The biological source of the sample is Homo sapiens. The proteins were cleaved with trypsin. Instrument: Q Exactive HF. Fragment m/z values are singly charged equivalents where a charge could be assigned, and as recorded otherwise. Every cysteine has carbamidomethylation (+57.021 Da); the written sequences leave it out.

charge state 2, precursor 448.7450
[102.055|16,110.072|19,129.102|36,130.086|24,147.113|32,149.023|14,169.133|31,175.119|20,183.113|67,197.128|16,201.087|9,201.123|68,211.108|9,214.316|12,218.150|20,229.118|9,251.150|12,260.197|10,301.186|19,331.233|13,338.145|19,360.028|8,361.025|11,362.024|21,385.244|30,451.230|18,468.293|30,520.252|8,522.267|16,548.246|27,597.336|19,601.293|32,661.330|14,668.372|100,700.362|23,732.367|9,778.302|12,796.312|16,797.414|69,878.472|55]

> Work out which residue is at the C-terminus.
Residue: lysine (K).

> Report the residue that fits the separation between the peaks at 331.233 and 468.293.
The match is histidine (H): gap 137.060, residue mass 137.059.

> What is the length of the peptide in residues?
8 residues.

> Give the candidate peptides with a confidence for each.
EVAEHLAK (99%)

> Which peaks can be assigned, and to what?
y6: 668.372
a2: 201.123
y1-H2O: 129.102
y1: 147.113
y4: 468.293
b5-H2O: 548.246
y1-NH3: 130.086
y2: 218.150
int. AEH: 338.145
H immonium: 110.072
y5: 597.336
int. AEHL: 451.230
a1: 102.055
b6-H2O: 661.330
y3: 331.233
int. HL: 251.150
b7-H2O: 732.367
b2: 229.118
int. AE: 201.087
b2-H2O: 211.108

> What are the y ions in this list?
y1, y2, y3, y4, y5 and y6.

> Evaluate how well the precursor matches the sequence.
The deviation from the calculated m/z of 448.7454 is -1.0 ppm.

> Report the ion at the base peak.
At m/z 668.372 the ion is y6, which denotes the last 6 residues (AEHLAK), charge 1+.